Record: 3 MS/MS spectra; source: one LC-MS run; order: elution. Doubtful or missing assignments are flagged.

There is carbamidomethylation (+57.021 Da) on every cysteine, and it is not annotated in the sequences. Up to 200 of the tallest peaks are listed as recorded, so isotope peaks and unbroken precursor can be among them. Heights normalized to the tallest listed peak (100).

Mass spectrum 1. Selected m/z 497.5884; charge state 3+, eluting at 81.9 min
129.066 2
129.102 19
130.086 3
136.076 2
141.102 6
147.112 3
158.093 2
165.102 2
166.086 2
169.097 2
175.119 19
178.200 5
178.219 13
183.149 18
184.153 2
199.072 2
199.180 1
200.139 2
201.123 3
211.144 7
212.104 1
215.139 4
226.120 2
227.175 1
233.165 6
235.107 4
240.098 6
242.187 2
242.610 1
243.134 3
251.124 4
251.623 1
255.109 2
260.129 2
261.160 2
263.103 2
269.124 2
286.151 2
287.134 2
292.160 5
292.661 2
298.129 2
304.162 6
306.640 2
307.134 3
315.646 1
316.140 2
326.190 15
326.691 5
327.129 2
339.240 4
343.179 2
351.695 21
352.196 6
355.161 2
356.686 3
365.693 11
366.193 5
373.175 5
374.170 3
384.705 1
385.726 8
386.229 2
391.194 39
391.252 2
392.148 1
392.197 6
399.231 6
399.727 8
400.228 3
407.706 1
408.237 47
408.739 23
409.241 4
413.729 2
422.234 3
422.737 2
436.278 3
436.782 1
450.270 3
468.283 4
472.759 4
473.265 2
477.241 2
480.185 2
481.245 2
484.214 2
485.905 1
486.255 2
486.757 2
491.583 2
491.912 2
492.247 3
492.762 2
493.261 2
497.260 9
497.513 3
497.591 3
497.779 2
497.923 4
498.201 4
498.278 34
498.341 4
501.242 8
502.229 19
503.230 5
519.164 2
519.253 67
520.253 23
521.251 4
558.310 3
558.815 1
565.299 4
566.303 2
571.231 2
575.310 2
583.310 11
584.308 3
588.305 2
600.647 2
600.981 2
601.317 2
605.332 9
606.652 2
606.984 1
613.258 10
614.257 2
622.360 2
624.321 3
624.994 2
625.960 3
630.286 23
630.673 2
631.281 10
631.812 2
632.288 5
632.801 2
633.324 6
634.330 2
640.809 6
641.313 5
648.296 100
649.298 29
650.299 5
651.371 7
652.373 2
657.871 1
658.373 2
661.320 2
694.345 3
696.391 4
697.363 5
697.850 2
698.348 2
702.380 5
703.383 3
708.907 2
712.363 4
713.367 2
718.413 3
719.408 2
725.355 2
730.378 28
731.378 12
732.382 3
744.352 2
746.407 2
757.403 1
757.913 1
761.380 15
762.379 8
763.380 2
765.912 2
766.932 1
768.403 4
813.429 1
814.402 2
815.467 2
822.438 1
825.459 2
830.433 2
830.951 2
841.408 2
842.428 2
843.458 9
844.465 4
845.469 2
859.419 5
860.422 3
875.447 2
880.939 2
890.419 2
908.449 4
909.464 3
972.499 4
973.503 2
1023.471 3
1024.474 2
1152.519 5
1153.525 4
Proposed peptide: PIKEDFLEQSER (99%)
Formula: C65H103N17O23 | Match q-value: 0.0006 | Precursor neutral mass: 1489.743 Da
Peaks accounted for:
175.119 → y1+
304.162 → y2+
391.194 → y3+
519.253 → y4+
260.129 → y4++
648.296 → y5+
761.380 → y6+
908.449 → y7+
1023.471 → y8+
1152.519 → y9+
640.809 → y10++
211.144 → b2+
339.240 → b3+
468.283 → b4+
583.310 → b5+
292.160 → b5++
730.378 → b6+
365.693 → b6++
843.458 → b7+
422.234 → b7++
972.499 → b8+
486.757 → b8++
158.093 → y1-NH3+
286.151 → y2-H2O+
287.134 → y2-NH3+
374.170 → y3-NH3+
501.242 → y4-H2O+
502.229 → y4-NH3+
251.124 → y4-H2O++
630.286 → y5-H2O+
315.646 → y5-H2O++
316.140 → y5-NH3++
744.352 → y6-NH3+
450.270 → b4-H2O+
565.299 → b5-H2O+
712.363 → b6-H2O+
356.686 → b6-H2O++
825.459 → b7-H2O+
183.149 → a2+
702.380 → a6+
815.467 → a7+
491.583 → parent-H2O+++
491.912 → parent-NH3+++
497.591 → parent+++
215.139 → internal LE-CO
233.165 → internal FL-CO
235.107 → internal DF-CO
242.187 → internal IK
243.134 → internal LE
261.160 → internal FL
263.103 → internal DF
355.161 → internal KED-H2O
373.175 → internal KED
392.148 → internal EDF
486.255 → internal IKED
184.153 → a2+ 13C
251.623 → y4-H2O++ 13C
292.661 → b5++ 13C
366.193 → b6++ 13C
392.197 → y3+ 13C
422.737 → b7++ 13C
492.247 → parent-NH3+++ 13C
497.923 → parent+++ 13C
503.230 → y4-NH3+ 13C
520.253 → y4+ 13C
521.251 → y4+ 13C2
566.303 → b5-H2O+ 13C
584.308 → b5+ 13C
641.313 → y10++ 13C
649.298 → y5+ 13C
650.299 → y5+ 13C2
703.383 → a6+ 13C
713.367 → b6-H2O+ 13C
731.378 → b6+ 13C
732.382 → b6+ 13C2
762.379 → y6+ 13C
763.380 → y6+ 13C2
844.465 → b7+ 13C
845.469 → b7+ 13C2
973.503 → b8+ 13C
1024.474 → y8+ 13C
1153.525 → y9+ 13C

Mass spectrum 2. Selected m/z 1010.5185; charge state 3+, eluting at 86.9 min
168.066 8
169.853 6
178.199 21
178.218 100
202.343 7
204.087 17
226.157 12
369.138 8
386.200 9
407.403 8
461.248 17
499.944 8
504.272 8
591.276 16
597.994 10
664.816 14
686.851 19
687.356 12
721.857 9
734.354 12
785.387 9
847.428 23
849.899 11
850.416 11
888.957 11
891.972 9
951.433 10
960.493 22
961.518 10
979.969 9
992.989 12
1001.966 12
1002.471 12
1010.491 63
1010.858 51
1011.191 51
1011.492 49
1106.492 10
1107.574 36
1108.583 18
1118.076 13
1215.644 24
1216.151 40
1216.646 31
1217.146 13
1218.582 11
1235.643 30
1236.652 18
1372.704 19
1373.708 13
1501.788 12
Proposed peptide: N(deam)GVAQEPVHLDSPAIKHQFLLTGDTQGR (40%); else another sequence or form (60%)
Precursor neutral mass: 3028.534 Da
Peaks accounted for:
461.248 → y4+
734.354 → y7+
847.428 → y8+
960.493 → y9+
1107.574 → y10+
1235.643 → y11+
1372.704 → y12+
686.851 → y12++
1215.644 → y22++
664.816 → b13-NH3++
888.957 → b17-H2O++
687.356 → y12++ 13C
1108.583 → y10+ 13C
1216.151 → y22++ 13C
1216.646 → y22++ 13C2
1217.146 → y22++ 13C3
1236.652 → y11+ 13C
1373.708 → y12+ 13C

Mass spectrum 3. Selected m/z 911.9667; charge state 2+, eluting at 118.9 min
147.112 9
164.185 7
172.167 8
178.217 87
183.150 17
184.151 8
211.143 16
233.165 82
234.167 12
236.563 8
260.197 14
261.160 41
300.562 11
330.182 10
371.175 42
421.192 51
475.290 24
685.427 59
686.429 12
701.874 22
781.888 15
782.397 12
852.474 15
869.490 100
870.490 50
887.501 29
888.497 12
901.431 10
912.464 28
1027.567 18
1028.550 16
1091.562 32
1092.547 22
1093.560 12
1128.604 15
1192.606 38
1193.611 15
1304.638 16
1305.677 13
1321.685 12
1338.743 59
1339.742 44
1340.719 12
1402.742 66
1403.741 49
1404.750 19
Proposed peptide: FICPLTGM(ox)W(ox)PINTLK (75%); else another sequence or form (25%)
Precursor neutral mass: 1821.919 Da
Peaks accounted for:
147.112 → y1+
260.197 → y2+
475.290 → y4+
685.427 → y6+
887.501 → y7+
1091.562 → y9+
1192.606 → y10+
1305.677 → y11+
1402.742 → y12+
701.874 → y12++
781.888 → y13++
261.160 → b2+
421.192 → b3+
869.490 → y7-H2O+
1128.604 → y10-CH4SO+
1338.743 → y12-CH4SO+
233.165 → a2+
183.150 → internal PL-CO
211.143 → internal PL
371.175 → internal ICP
234.167 → a2+ 13C
686.429 → y6+ 13C
782.397 → y13++ 13C
870.490 → y7-H2O+ 13C
888.497 → y7+ 13C
1193.611 → y10+ 13C
1339.742 → y12-CH4SO+ 13C
1403.741 → y12+ 13C
1404.750 → y12+ 13C2

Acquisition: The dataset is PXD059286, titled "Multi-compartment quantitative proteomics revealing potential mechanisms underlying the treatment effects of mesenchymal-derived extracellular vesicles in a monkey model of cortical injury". Sample species: Macaca mulatta. Experimental condition: material: depleted plasma; health: cortical injury of primary motor cortex; time: 14 days after injury (before second infusion). Peptides were produced with trypsin as the protease. Acquisition details: instrument Orbitrap Fusion Lumos, fragmentation HCD.